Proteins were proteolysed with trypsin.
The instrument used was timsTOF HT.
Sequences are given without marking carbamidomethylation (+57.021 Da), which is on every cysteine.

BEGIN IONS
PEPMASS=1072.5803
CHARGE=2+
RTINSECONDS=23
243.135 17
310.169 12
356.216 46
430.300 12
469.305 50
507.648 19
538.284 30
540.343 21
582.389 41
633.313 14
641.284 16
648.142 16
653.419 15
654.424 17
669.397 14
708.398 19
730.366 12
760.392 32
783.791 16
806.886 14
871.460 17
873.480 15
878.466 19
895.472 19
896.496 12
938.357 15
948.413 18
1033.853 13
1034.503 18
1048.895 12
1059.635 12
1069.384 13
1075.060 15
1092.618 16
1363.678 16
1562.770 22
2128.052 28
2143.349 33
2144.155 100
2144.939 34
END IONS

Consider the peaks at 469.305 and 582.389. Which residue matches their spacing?
Taking the difference yields 113.084, in agreement with leucine or isoleucine (L/I), residue mass 113.084.

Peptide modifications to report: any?
Modifications to report: none.

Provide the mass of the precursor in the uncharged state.
Computed: 2143.146 Da. Method: (m/z − 1.00728) × 2.

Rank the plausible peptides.
ELILIAQDLTYYGLDLYK 98%

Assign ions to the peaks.
243.135: b2, 356.216: b3, 469.305: b4, 538.284: y4, 582.389: b5, 653.419: b6, 708.398: y6, 871.460: y7, 896.496: b8, 1034.503: y8, 1092.618: b10-H2O, 1363.678: y11, 1562.770: y13, 2144.155: prec

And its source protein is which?
Ribosomal protein uS12 methylthiotransferase RimO (rimO, A0A3M7L9S9), residues 186 to 203.

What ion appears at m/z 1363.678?
Ion y11 is the peak at m/z 1363.678: the last 11 residues (DLTYYGLDLYK), charge 1+.

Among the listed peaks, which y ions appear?
y4, y6, y7, y8, y11 and y13.